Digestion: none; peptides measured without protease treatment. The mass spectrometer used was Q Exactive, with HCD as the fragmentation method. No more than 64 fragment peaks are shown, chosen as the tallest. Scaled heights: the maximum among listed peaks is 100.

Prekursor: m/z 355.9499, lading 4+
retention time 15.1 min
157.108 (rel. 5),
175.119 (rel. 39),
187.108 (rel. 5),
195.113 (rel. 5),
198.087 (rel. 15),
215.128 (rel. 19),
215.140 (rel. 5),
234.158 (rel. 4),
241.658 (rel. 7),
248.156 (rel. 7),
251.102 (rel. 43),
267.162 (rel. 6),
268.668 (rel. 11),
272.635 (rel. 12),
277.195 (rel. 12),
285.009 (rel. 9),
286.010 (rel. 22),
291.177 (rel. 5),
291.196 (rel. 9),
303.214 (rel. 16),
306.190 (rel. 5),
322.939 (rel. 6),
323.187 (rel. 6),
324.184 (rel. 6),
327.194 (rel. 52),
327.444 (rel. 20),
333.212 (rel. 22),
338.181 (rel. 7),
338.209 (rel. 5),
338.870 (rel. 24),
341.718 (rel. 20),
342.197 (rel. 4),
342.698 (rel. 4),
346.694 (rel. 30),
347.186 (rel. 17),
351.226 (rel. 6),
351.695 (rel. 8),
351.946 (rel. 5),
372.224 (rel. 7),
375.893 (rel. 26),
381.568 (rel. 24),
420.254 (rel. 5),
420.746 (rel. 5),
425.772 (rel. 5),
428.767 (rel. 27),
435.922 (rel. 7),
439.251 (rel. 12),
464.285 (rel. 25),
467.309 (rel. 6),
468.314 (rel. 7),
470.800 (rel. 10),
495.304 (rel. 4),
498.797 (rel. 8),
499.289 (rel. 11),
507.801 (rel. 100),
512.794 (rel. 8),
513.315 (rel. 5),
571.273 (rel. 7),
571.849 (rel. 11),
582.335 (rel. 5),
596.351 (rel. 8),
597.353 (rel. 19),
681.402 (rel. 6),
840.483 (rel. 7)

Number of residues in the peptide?
11 residues.

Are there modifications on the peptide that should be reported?
Negative.

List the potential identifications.
* DYKSALRFHKR (very high)

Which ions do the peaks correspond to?
157.108 [y1-H2O], 175.119 [y1], 251.102 [a2], 303.214 [y2], 327.194 [y10⁴⁺], 327.444 [y10⁴⁺ 13C], 338.870 [y8³⁺], 351.695 [precursor-NH3⁴⁺], 351.946 [precursor-NH3⁴⁺ 13C], 372.224 [y5²⁺], 381.568 [y9³⁺], 420.254 [y6-NH3²⁺], 428.767 [y6²⁺], 435.922 [y10³⁺], 464.285 [y7²⁺], 498.797 [y8-H2O²⁺], 499.289 [y8-NH3²⁺], 507.801 [y8²⁺], 571.849 [y9²⁺]